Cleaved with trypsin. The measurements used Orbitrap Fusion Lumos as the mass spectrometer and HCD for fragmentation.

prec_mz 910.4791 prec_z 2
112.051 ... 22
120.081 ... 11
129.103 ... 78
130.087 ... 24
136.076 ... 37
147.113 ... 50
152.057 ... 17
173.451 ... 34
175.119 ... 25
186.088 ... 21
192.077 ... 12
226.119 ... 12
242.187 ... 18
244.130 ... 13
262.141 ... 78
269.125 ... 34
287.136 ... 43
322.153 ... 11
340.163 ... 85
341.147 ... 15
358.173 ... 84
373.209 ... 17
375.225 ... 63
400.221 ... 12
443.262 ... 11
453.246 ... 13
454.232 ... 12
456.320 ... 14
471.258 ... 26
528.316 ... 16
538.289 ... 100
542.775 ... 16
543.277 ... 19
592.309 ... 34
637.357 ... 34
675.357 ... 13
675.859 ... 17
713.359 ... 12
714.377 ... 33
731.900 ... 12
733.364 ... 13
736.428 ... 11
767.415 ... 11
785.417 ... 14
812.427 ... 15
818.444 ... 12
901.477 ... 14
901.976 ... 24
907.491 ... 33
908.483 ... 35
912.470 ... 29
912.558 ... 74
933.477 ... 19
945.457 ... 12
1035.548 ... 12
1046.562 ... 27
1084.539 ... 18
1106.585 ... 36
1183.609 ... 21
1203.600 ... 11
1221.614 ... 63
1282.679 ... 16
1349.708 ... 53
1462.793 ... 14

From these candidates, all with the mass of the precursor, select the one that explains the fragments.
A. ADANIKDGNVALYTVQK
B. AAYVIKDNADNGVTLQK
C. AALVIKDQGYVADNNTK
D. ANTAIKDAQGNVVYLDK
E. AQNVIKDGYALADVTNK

(D)

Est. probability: 99%
Ion assignments: {"538.29": "y4", "340.16": "b4-H2O", "358.17": "b4", "262.14": "y2", "129.10": "y1-H2O", "375.23": "y3", "1221.61": "y11", "1349.71": "y12", "147.11": "y1", "287.14": "b3", "136.08": "imm Y", "1106.59": "y10", "592.31": "b12++", "269.13": "b3-H2O", "637.36": "y5", "907.49": "y8", "714.38": "b7", "471.26": "b5", "130.09": "y1-NH3", "901.98": "precursor-NH3++", "186.09": "b2", "1183.61": "b12", "543.28": "b11++ 13C", "242.19": "int IK", "1084.54": "b11", "675.86": "y12++ 13C", "1282.68": "b13", "542.78": "b11++", "341.15": "b4-NH3", "1462.79": "y13", "901.48": "precursor-H2O++", "785.42": "b8", "453.25": "b5-H2O", "675.36": "y12++", "244.13": "y2-H2O", "1035.55": "y9", "731.90": "y13++", "454.23": "b5-NH3", "400.22": "int NTAI", "443.26": "a5", "1203.60": "y11-H2O", "767.42": "y14++", "736.43": "y6"}